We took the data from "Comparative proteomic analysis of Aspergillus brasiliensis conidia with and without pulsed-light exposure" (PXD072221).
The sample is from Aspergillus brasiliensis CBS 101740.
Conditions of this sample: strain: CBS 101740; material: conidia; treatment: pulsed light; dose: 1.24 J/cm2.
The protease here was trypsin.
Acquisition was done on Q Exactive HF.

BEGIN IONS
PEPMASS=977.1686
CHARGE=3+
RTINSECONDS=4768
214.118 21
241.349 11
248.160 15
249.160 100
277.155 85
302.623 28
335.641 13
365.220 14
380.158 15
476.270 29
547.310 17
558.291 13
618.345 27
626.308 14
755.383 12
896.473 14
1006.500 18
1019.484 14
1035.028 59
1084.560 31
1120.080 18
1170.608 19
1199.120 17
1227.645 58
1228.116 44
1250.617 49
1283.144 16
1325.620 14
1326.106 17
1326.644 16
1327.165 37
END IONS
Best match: YLAQGGTAVGTGLNTFKGFDEAIAAEVTK (very likely)
Modifications: none | Chemical formula: C131H205N33O43 | Calculated mass: 2928.4869 Da | Mass error: -1.0 ppm | Explained intensity: 67% | Source protein: fumarate hydratase (ASPBRDRAFT_129876, A0A1L9UEA4) | Location: 305-333 | Organism: Aspergillus brasiliensis | Residues the ladder does not order: Y1-L2, A3-Q4, G10-K17, G18-I23, E26-V27, T28-K29
Fragment ions: y2 (248.160) | a2 (249.160) | b2 (277.155) | y4 (476.270) | y5 (547.310) | y6 (618.345) | y20++ (1035.028) | y21++ (1084.560) | y22++ (1120.080) | y23++ (1170.608) | y24++ (1199.120) | y25++ (1227.645) | y12 (1250.617) | b26-H2O++ (1283.144) | y27++ (1327.165)